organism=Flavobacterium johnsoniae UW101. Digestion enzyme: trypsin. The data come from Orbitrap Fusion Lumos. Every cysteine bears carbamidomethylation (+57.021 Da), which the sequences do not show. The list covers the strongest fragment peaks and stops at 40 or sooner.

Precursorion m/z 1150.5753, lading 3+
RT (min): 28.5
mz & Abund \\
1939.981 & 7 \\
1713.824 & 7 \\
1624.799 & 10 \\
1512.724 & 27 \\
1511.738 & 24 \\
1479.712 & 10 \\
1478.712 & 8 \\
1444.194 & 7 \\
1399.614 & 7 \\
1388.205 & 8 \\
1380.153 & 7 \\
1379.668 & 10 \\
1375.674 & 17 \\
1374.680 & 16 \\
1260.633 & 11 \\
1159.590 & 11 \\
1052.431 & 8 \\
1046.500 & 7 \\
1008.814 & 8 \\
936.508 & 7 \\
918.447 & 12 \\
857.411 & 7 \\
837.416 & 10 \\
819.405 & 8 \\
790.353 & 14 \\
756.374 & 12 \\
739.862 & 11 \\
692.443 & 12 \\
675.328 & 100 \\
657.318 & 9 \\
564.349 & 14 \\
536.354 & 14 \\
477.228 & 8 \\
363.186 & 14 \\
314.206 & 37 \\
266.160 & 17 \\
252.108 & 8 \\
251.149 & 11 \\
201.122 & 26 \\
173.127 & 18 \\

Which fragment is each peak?
363.186 y3; 477.228 y4; 675.328 y6; 790.353 y7; 918.447 y8; 1046.500 y9; 1159.590 y10; 1260.633 y11; 1374.680 y12; 1511.738 y13; 756.374 y13^2; 201.122 b2; 314.206 b3; 564.349 b5; 692.443 b6; 936.508 b8; 1478.712 b13; 739.862 b13^2; 1388.205 b24^2; 657.318 y6-H2O; 173.127 a2; 536.354 a5; 251.149 internal LH; 252.108 internal HN; 266.160 internal HK; 1375.674 y12 isotope; 1479.712 b13 isotope

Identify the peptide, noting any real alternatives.
SILLHKEDNNQADYAIIHNTLQKDPTNSEK (99%)